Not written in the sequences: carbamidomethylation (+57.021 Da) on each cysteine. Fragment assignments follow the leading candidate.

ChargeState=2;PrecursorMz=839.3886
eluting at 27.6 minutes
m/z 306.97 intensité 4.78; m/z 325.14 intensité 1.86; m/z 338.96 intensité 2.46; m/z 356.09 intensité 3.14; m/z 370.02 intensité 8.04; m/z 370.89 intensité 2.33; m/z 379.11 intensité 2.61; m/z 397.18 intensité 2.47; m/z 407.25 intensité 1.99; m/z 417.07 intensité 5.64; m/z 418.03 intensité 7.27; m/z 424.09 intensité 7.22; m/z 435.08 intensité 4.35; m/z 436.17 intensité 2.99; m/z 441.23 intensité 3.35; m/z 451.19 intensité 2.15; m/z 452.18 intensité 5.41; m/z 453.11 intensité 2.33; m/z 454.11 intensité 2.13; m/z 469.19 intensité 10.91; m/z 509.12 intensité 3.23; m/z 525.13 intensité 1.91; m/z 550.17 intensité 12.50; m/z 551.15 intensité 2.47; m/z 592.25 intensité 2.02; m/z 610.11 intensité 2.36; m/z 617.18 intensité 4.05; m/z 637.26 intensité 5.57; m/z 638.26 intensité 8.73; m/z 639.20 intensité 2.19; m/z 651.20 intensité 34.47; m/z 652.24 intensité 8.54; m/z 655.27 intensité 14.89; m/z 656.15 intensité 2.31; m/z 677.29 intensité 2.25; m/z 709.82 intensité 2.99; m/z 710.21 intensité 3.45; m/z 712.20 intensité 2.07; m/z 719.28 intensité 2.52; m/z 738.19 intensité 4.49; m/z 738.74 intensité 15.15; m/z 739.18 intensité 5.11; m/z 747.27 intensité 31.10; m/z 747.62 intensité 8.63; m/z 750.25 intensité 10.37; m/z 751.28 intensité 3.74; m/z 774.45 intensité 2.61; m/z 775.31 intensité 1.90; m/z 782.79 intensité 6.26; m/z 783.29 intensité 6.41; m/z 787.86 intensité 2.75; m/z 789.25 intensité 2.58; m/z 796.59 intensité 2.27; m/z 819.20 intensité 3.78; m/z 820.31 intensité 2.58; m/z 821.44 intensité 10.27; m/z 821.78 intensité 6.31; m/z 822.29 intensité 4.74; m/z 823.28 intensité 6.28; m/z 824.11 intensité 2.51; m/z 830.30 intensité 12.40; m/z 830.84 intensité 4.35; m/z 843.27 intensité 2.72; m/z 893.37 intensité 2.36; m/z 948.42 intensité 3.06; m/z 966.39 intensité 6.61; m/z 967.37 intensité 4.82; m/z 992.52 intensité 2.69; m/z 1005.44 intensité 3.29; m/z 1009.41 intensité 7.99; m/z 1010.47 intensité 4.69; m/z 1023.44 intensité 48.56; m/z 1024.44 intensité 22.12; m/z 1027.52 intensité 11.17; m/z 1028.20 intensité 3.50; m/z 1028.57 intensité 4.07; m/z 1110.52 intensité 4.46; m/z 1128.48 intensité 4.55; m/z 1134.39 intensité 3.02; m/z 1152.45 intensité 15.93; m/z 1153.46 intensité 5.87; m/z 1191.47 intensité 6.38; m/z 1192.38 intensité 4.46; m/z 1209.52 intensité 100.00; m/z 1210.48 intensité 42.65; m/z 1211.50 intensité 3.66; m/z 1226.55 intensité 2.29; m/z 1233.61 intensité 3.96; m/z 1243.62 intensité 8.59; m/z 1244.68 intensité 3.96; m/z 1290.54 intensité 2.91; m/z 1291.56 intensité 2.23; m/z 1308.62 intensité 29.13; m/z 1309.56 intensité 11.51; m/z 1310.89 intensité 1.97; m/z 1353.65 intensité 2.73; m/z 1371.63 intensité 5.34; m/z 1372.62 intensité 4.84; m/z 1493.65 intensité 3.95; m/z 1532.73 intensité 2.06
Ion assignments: [(435.08, "y3"), (550.17, "y4"), (651.20, "y5"), (750.25, "y6"), (966.39, "y8"), (1023.44, "y9"), (1152.45, "y10"), (1209.52, "y11"), (1308.62, "y12"), (1493.65, "y14"), (747.27, "y14(2+)"), (782.79, "y15(2+)"), (370.02, "b4"), (469.19, "b5"), (655.27, "b7"), (1027.52, "b11"), (1128.48, "b12"), (1243.62, "b13"), (1371.63, "b14"), (948.42, "y8-18"), (1005.44, "y9-18"), (1134.39, "y10-18"), (1191.47, "y11-18"), (1290.54, "y12-18"), (451.19, "b5-18"), (452.18, "b5-17"), (637.26, "b7-18"), (638.26, "b7-17"), (823.28, "b9-18"), (1009.41, "b11-18"), (1110.52, "b12-18"), (1226.55, "b13-17"), (1353.65, "b14-18"), (441.23, "a5"), (738.74, "y14-18(2+) or y14-17(2+)"), (830.30, "p-18(2+)"), (370.89, "b4 M+1"), (551.15, "y4 M+1"), (639.20, "b7-17 M+1"), (652.24, "y5 M+1"), (656.15, "b7 M+1"), (751.28, "y6 M+1"), (824.11, "b9-18 M+1"), (967.37, "y8 M+1"), (1024.44, "y9 M+1"), (1153.46, "y10 M+1"), (1210.48, "y11 M+1"), (1244.68, "b13 M+1"), (1309.56, "y12 M+1"), (1372.62, "b14 M+1")]
Ranking:
* LAGQVGEGESVTDQCK - firm
Chemical formula: C67H112N20O28S
Theoretical neutral mass: 1676.7676 Da
Precursor mass error: -2.9 ppm
Share of listed intensity explained: 76%
Cleavages seen: 12 of 15
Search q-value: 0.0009
Precursor neutral mass: 1676.763 Da
Specificity: one end was not made by the enzyme

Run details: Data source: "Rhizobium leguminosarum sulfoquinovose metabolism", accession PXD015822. Species of origin: Rhizobium cf. leguminosarum. The sample was digested using trypsin. Fragmentation: CID; instrument: LTQ Orbitrap Elite. Fragment masses are of low resolution, good to about 0.5 m/z.